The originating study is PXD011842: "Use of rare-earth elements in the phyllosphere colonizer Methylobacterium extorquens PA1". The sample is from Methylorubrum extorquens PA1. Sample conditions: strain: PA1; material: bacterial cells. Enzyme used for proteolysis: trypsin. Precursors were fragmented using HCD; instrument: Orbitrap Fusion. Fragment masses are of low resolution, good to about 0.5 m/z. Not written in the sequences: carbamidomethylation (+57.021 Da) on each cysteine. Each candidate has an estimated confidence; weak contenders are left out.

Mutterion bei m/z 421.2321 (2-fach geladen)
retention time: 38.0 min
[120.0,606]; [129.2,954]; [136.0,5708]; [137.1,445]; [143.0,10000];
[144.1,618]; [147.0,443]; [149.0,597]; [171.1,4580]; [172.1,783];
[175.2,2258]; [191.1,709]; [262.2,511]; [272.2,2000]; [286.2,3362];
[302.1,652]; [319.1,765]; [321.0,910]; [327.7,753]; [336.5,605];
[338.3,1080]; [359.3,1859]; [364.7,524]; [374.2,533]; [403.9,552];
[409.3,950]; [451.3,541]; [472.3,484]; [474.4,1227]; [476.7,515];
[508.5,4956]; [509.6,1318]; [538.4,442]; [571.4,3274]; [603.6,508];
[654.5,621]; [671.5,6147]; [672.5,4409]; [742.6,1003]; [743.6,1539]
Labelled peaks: 175.2 = y1 +R, 338.3 = y2 +Y, 451.3 = y3 +L, 508.5 = y4 +G, 671.5 = y5 +Y, 336.5 = y5²⁺, 742.6 = y6 +A, 171.1 = b2 +VA, 654.5 = y5-NH3, 143.0 = a2, 136.0 = imm. Y, 509.6 = y4 iso1
Suggested sequence: VAYGLYR, almost certain
Mods: none | Elemental formula: C40H60N10O10 | Mass error: +0.3 ppm | Backbone bonds with an ion: 6 of 6 | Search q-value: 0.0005 | From protein: Isoleucine--tRNA ligase (ileS, A0AAX3WNY5) | Position in protein: 265-271 | Taxon: Methylorubrum extorquens | Measured neutral mass: 840.450 Da